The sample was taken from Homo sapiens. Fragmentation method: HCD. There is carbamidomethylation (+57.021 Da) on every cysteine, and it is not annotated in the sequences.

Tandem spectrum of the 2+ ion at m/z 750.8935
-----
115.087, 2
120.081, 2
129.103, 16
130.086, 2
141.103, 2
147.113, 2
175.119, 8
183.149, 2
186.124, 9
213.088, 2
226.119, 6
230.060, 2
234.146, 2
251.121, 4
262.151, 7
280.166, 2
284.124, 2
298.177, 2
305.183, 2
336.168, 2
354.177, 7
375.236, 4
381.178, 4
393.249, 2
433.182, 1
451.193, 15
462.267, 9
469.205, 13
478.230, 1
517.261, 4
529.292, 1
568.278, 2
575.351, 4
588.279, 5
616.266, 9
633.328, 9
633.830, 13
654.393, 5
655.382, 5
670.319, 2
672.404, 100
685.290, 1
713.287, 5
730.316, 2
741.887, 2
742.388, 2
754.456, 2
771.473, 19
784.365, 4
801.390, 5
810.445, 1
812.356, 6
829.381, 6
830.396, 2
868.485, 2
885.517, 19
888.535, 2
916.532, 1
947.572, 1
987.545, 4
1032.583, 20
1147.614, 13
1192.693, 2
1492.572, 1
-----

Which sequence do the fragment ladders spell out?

Neutral mass 1499.772 Da (precursor m/z 750.8935, 2+).

y-ion ladder, read starting at the C-terminus, from H2O plus a proton (19.018):
y1 175.119: +156.101 = R
y2 262.151: +87.032 = S
y3 375.236: +113.085 = L/I
y4 462.267: +87.031 = S
y5 575.351: +113.084 = L/I
y6 672.404: +97.053 = P
y7 771.473: +99.069 = V
y8 885.517: +114.044 = N
y9 1032.583: +147.066 = F
y10 1147.614: +115.031 = D
Gap from the last y ion to MH+: 353.17 = a gap, left open

In the b series, reading runs from the N-terminus and begins at a proton (1.007):
b? 354.177: +353.170 = a gap, left open
b? 469.205: +115.028 = D
b? 730.316: +261.111 = perhaps F + N (order unknown)
b? 829.381: +99.065 = V

These steps get as far as (353.170 Da)DFNVPLSLSR, leaving the gaps open. L stands for leucine or isoleucine, which have the same mass.

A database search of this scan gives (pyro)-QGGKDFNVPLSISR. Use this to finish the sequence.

353.170: (pyro)-QGGK, 353.170 by calculation
Its calculated mass is 1499.773 Da, and the precursor gives 1499.772.

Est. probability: 99%
Identified fragments: 120.081 imm(F), 175.119 y1, 186.124 internal GK, 262.151 y2, 280.166 internal PLS-H2O, 298.177 internal PLS, 336.168 b4-H2O, 354.177 b4, 375.236 y3, 451.193 b5-H2O, 462.267 y4, 469.205 b5, 575.351 y5, 654.393 y6-H2O, 655.382 y6-NH3, 672.404 y6, 713.287 b7-NH3, 730.316 b7, 741.887 p-H2O²⁺, 742.388 p-NH3²⁺, 771.473 y7, 801.390 a8, 812.356 b8-NH3, 829.381 b8, 868.485 y8-NH3, 885.517 y8, 1032.583 y9, 1147.614 y10